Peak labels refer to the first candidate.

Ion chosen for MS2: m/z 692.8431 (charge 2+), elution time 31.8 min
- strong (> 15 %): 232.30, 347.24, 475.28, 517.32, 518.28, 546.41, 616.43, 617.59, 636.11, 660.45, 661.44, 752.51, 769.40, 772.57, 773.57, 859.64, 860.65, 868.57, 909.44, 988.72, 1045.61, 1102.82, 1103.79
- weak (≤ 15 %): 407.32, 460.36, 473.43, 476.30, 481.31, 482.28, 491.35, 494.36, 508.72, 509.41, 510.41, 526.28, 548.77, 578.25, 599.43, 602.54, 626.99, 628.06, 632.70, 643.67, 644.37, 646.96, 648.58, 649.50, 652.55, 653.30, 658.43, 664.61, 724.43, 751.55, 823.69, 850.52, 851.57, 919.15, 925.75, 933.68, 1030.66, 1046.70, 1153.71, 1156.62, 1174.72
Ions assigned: {"232.30": "y2", "347.24": "y3", "460.36": "y4", "517.32": "y5", "616.43": "y6", "772.57": "y8", "859.64": "y9", "988.72": "y10", "1045.61": "y11", "636.11": "y13^2+", "526.28": "b5", "769.40": "b8", "868.57": "b9", "1153.71": "b12", "599.43": "y6-NH3", "1156.62": "y12-NH3", "626.99": "y13-H2O^2+", "653.30": "b7-NH3", "752.51": "b8-NH3", "850.52": "b9-H2O", "851.57": "b9-NH3", "518.28": "y5 13C", "617.59": "y6 13C", "773.57": "y8 13C", "860.65": "y9 13C", "1046.70": "y11 13C"}
Best candidate: (cam)-GPQGESGVVGLDGR 0.45 / GPQGE(cam)SGVVGLDGR 0.20
Too few site-determining ions to place the modification firmly.

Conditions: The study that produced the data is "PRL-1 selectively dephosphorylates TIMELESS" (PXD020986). The sample material stems from Drosophila melanogaster. The sample: strain: S2; material: cells, immunoprecipitated gel band. Cleavage enzyme: trypsin. Measured on LTQ Orbitrap Elite (CID). Low-resolution MS/MS; allow 0.5 m/z on fragment masses.